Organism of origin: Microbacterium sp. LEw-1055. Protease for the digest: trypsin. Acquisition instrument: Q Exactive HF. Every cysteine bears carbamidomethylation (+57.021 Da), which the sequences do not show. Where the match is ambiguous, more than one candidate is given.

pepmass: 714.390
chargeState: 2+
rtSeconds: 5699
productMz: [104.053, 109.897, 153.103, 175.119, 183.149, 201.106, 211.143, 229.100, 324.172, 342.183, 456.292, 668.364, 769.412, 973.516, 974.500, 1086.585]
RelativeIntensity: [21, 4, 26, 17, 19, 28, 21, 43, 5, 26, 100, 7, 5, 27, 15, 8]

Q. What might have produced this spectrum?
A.
1) IPMIGFTPDPAIR (confident, 99%)

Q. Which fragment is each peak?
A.
175.119: y1
456.292: y4
668.364: y6
769.412: y7
973.516: y9
1086.585: y10
211.143: b2
342.183: b3
324.172: b3-H2O
183.149: a2
201.106: internal-PM-CO
229.100: internal-PM
104.053: imm. M